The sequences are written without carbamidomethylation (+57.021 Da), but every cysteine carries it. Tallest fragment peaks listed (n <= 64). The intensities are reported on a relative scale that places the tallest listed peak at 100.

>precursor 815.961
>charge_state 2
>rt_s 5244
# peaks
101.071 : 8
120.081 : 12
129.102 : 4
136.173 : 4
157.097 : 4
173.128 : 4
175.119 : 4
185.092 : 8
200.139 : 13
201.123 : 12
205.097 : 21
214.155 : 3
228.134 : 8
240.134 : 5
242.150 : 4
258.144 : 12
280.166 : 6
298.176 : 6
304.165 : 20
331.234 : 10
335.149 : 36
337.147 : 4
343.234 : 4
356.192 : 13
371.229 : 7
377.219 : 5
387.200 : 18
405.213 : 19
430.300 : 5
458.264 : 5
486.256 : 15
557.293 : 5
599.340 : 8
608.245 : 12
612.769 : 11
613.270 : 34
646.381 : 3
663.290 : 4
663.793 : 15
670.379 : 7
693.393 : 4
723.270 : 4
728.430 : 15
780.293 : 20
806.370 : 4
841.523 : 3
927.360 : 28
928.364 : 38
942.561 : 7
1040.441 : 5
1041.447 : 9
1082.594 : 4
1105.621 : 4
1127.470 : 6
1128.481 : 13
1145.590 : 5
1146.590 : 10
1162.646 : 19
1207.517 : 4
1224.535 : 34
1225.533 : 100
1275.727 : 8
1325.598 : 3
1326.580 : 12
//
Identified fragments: 728.430 is y7 | 942.561 is y9 | 1105.621 is y10 | 1162.646 is y11 | 1275.727 is y12 | 228.134 is b2 | 356.192 is b3 | 129.102 is y1-H2O | 258.144 is y2-NH3 | 693.393 is y13-H2O++ | 200.139 is a2 | 101.071 is Imm-Q
Leading candidate: NIQIGYTLPAALTQK (likely); NIQLGYTLPAALTQK (unlikely)
The I/L forms fit the peaks equally well.
Neutral mass: 1629.907 Da
Probably co-isolated: FGVTPSIFGDASDCR (2+, m/z 814.87): 175.119 is y1 | 205.097 is b2 | 304.165 is b3 | 335.149 is y2 | 405.213 is b4 | 608.245 is y5 | 723.270 is y6 | 780.293 is y7 | 927.360 is y8 | 1040.441 is y9 | 1224.535 is y11

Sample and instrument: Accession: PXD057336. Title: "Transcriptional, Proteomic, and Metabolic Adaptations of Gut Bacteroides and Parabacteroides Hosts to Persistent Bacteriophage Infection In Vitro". Proteins were proteolysed with trypsin. These are HCD spectra acquired on Orbitrap Exploris 480.